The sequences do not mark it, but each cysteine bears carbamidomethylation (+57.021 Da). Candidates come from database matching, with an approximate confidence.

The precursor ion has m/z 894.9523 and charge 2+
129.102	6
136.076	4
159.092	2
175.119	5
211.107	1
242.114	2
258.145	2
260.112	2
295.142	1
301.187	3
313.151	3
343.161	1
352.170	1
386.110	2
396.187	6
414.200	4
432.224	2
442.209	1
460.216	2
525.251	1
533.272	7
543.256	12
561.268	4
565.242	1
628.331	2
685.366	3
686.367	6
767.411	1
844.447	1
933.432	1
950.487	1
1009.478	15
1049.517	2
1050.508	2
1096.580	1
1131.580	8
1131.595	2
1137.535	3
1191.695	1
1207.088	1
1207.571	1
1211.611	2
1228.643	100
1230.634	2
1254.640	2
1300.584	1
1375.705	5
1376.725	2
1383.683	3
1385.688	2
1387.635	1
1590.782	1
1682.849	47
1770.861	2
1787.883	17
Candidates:
1. TPGSAFPPAQNLNTAFR (fairly confident)
Molecular formula: C80H121N23O24 | Calculated mass: 1787.8955 Da | Error: -3.0 ppm | Share of listed intensity explained: 50% | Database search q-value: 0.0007 | Protein's organism: Nematostella vectensis | Precursor neutral mass: 1787.890 Da | Order not fixed by the main ion series: G3-S4, P8-F16
Peaks accounted for:
175.12,y1+
1131.60,y10+
1228.64,y11+
1375.71,y12+
1590.78,y15+
844.45,y16++
343.16,b4+
414.20,b5+
561.27,b6+
1211.61,y11-NH3+
396.19,b5-H2O+
543.26,b6-H2O+
1050.51,b11-H2O+
533.27,a6+
242.11,int(PGS)
313.15,int(PGSA)

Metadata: Species: Nematostella vectensis. Proteins were subjected to digestion with trypsin. The measurements were made on Q Exactive. Where isotope peaks gave a fragment's charge, it was converted to its singly charged m/z.